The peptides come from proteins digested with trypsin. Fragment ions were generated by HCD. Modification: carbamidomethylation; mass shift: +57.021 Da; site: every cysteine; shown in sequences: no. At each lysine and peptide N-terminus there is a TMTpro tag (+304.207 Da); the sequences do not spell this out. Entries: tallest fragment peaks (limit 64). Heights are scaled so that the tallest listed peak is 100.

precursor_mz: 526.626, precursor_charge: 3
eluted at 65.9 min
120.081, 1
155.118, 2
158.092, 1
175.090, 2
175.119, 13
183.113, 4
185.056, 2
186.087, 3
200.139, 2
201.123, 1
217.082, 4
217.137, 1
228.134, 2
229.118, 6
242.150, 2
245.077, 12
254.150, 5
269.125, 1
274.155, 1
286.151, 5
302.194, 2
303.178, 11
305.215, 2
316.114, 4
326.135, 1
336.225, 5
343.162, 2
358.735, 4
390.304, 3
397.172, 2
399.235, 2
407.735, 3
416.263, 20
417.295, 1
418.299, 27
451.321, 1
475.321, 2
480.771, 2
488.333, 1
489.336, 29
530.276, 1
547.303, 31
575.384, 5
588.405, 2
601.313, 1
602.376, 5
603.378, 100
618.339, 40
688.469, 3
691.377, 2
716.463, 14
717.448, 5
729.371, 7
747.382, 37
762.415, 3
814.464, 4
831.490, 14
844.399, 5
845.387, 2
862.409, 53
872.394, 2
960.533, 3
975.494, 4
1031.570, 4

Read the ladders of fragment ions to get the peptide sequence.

The precursor's neutral mass is 1576.856 Da, given m/z 526.626 and charge 3+.

Stepping through the y ions from the C-terminus, beginning from water plus a proton (19.018):
y1 175.119: +156.101 = R
y2 303.178: +128.059 = Q
y3 416.263: +113.085 = L/I
y4 547.303: +131.040 = M
y5 618.339: +71.036 = A
y6 747.382: +129.043 = E
y7 862.409: +115.027 = D
y8 975.494: +113.085 = L/I
Final y -> MH+: 602.37 = residues left unassigned

Beginning at a proton (1.007), read the b ions from the N-terminus:
b1 418.299: +417.292 = L/I with the terminal +304.21
b2 489.336: +71.037 = A
b3 603.378: +114.042 = N
b4 716.463: +113.085 = L/I
b5 831.490: +115.027 = D
b6 960.533: +129.043 = E
b7 1031.570: +71.037 = A

For the matched peptide, LANIDEAMLQR, the calculated mass is 1576.857 Da. These steps cannot tell L from I.

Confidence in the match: high
Fragment matches: y(1) 175.119, y(2) 303.178, y(3) 416.263, y(4) 547.303, y(4)²⁺ 274.155, y(5) 618.339, y(6) 747.382, y(7) 862.409, y(8) 975.494, b(1) 418.299, b(2) 489.336, b(3) 603.378, b(4) 716.463, b(5) 831.490, b(6) 960.533, b(7) 1031.570, y(1)-NH3 158.092, y(2)-NH3 286.151, y(3)-NH3 399.235, y(4)-NH3 530.276, y(5)-NH3 601.313, y(6)-H2O 729.371, y(7)-H2O 844.399, y(7)-NH3 845.387, b(5)-NH3 814.464, a(1) 390.304, a(3) 575.384, a(4) 688.469, int AN 186.087, int NI-CO 200.139, int ID-CO 201.123, int DE-CO 217.082, int NI 228.134, int ID 229.118, int LQ 242.150, int DE 245.077, int DEA 316.114, int NID 343.162, whole tag 305.215